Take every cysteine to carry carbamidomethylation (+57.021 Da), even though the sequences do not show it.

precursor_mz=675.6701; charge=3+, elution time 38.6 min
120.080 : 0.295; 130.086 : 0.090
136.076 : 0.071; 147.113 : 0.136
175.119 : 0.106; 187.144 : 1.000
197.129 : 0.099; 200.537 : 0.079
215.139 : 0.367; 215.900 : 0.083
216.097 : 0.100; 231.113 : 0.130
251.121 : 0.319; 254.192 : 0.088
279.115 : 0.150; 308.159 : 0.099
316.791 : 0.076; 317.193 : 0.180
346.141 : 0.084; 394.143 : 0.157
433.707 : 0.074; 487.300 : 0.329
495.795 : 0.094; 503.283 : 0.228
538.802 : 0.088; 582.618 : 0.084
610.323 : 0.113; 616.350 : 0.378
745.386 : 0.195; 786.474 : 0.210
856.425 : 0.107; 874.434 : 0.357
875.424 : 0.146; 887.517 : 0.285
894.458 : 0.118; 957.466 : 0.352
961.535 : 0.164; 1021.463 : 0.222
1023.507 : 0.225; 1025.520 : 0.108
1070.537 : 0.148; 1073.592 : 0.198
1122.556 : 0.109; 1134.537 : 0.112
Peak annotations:
y1	175.119
y3	317.193
y5	487.300
y6	616.350
y7	745.386
y8	874.434
y9	1021.463
y10	1134.537
b2	215.139
y8-H2O	856.425
y9-CH4SO	957.466
b2-H2O	197.129
a2	187.144
int TN	216.097
immonium F	120.080
Peptide: TITTNFNVLM[Oxidation]EEEGLAAR
Est. probability: 0.99
Alternative assignments: none found
Formula: C86H141N23O31S
Monoisotopic mass: 2023.9885 Da
Precursor mass error: +0.0 ppm
Backbone bonds with an ion: 9 of 17
Neutral mass: 2023.988 Da
Residues whose order the peaks leave open: T1-I2, T3-V8, G14-L15

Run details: Protease: trypsin. Spectra were acquired by HCD fragmentation; the instrument was Q Exactive HF.